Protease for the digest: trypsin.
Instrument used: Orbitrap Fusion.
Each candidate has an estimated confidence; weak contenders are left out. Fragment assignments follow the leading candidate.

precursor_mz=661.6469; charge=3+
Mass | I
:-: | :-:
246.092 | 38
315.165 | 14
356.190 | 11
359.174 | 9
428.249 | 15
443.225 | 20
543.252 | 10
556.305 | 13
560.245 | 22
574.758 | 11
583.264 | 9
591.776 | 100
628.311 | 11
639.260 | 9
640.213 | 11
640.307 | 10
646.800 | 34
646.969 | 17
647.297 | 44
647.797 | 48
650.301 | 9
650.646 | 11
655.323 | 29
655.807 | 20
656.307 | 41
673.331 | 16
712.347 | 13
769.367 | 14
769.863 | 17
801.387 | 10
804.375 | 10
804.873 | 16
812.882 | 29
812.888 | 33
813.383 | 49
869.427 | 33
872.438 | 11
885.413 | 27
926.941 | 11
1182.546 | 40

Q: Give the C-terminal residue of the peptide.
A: Residue: lysine (K).

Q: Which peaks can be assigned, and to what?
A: {"246.092": "b2", "315.165": "internal-NLS", "356.190": "internal-NLQ", "359.174": "b3", "428.249": "internal-LSNL", "443.225": "internal-SNLQ", "543.252": "y10²⁺", "560.245": "b5", "583.264": "y11-NH3²⁺", "591.776": "y11²⁺", "640.307": "y5", "646.800": "y12-H2O²⁺", "647.297": "y12-NH3²⁺", "647.797": "y12-NH3²⁺ isotope", "655.323": "b6-H2O", "655.807": "y12²⁺", "656.307": "b6-NH3", "673.331": "b6", "712.347": "y13²⁺", "769.367": "y14²⁺", "769.863": "y14²⁺ isotope", "801.387": "b7", "804.375": "y15-NH3²⁺", "804.873": "y15-NH3²⁺ isotope", "812.888": "y15²⁺", "813.383": "y15²⁺ isotope", "869.427": "y16²⁺", "885.413": "y8", "1182.546": "y11"}

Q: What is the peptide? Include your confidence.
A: MNLSNLQPAEGSTHNQNK (0.99)

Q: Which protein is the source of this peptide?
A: Large ribosomal subunit protein uL15 (rplO, A0A246GDW8, Flavobacterium columnare), residues 1 to 18 (not unique: other genes encoding it, 1).

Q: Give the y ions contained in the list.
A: y5, y8, y10, y11, y12, y13, y14, y15 and y16.